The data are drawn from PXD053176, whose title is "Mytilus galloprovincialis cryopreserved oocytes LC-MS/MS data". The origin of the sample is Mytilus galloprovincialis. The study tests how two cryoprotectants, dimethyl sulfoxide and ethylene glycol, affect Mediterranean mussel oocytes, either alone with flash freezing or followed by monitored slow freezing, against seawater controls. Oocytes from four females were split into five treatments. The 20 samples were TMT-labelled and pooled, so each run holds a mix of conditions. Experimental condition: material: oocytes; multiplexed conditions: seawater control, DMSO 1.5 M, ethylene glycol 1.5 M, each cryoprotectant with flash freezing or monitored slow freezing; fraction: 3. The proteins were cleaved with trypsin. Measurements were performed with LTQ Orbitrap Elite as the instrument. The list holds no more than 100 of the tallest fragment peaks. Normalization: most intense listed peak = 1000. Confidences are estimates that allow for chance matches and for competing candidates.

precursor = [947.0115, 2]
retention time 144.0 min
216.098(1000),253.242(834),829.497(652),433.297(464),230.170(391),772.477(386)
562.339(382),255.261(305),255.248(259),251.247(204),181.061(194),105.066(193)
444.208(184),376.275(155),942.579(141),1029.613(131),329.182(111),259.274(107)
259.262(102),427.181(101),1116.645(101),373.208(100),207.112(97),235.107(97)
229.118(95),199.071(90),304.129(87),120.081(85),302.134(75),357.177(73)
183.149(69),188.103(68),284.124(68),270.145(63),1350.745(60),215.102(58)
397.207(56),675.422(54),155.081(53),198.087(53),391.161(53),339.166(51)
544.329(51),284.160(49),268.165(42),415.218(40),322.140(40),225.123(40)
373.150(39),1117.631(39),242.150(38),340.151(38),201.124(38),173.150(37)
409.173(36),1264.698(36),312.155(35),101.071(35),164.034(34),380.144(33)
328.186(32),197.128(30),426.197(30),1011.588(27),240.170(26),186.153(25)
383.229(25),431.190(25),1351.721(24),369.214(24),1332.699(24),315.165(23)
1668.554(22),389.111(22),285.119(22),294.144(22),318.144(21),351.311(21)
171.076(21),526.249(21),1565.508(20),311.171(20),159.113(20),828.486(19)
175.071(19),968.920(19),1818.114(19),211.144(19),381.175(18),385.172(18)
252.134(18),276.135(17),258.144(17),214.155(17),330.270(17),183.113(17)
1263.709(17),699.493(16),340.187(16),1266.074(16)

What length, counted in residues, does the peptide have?
16 residues.

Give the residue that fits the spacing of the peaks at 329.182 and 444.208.
The distance between the peaks is 115.026, which fits the residue mass of aspartate (D), 115.027.

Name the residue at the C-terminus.
Lysine (K)

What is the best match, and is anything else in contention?
SQLDVSFSSLGPIEGK[TMT6plex] (0.99)

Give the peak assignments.
- b2, 216.098
- y6, 829.497
- y2, 433.297
- tag ion, 230.170
- y5, 772.477
- y3, 562.339
- b4, 444.208
- y1, 376.275
- y7, 942.579
- y8, 1029.613
- b3, 329.182
- b4-NH3, 427.181
- y9, 1116.645
- internal SF-CO, 207.112
- internal SF, 235.107
- internal LD, 229.118
- b2-NH3, 199.071
- internal SFS-H2O, 304.129
- imm F, 120.081
- internal DVS, 302.134
- internal QLD, 357.177
- internal PI-CO, 183.149
- a2, 188.103
- internal DVS-H2O, 284.124
- y11, 1350.745
- internal DV, 215.102
- internal GPIE, 397.207
- y4, 675.422
- internal GP, 155.081
- b2-H2O, 198.087
- y3-H2O, 544.329
- internal LGP, 268.165
- internal LDVS, 415.218
- internal SFS, 322.140
- internal QL, 242.150
- internal SL, 201.124
- internal SFSS, 409.173
- b3-NH3, 312.155
- imm Q, 101.071
- internal LDV, 328.186
- b4-H2O, 426.197
- b5-NH3, 526.249
- b3-H2O, 311.171
- internal SS, 175.071
- internal PI, 211.144
- internal SLG, 258.144
- internal QL-CO, 214.155
- internal SL-H2O, 183.113
- y10, 1263.709
- internal PIE, 340.187

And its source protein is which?
Vitellinogen open beta-sheet domain-containing protein (MGAL_10B011716, A0A8B6HL13), residues 1739 to 1754; number of other genes with the same peptide: 1.

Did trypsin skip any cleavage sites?
No, none.